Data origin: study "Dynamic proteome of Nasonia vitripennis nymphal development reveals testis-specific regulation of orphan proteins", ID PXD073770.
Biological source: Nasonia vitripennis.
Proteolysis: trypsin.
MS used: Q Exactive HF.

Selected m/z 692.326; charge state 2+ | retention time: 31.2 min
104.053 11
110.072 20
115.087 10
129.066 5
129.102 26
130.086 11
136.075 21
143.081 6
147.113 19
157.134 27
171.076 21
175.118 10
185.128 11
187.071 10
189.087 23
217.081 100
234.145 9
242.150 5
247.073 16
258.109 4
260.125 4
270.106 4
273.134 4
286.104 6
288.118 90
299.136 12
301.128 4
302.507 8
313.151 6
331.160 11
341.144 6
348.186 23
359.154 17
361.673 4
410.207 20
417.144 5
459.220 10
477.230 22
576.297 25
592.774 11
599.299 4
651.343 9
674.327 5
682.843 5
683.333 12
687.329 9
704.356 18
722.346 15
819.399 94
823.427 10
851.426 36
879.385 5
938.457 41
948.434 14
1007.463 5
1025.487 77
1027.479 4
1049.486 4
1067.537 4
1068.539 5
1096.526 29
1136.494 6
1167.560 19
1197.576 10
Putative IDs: {"TDAASSFQVENSK": "99%"}
Elemental formula: C57H90N16O24
Matched intensity: 60%
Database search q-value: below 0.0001
Source protein: Phosphoribosylformylglycinamidine synthase (A0A7M7QV66)
Taxon: Nasonia vitripennis
Observed mass: 1382.637 Da
Fragment matches: 217.08 -> b2 | 288.12 -> b3 | 1025.49 -> y9 | 938.46 -> y8 | 851.43 -> y7 | 1096.53 -> y10 | 129.10 -> y1-H2O | 576.30 -> y5 | 348.19 -> y3 | 189.09 -> a2 | 477.23 -> y4 | 147.11 -> y1 | 1167.56 -> y11 | 704.36 -> y6 | 359.15 -> b4 | 130.09 -> y1-NH3 | 331.16 -> y3-NH3 | 459.22 -> y4-H2O | 115.09 -> AA-CO internal | 187.07 -> DA internal | 687.33 -> y6-NH3 | 234.15 -> y2 | 341.14 -> b4-H2O | 143.08 -> AA internal | 270.11 -> b3-H2O | 260.13 -> a3 | 258.11 -> DAA internal
Likely co-fragmented peptide: MDSTEPPYSEAR, 2+, precursor 691.80. Ions: 175.12 -> y1 | 247.07 -> b2 | 722.35 -> y6 | 819.40 -> y7 | 948.43 -> y8 | 1049.49 -> y9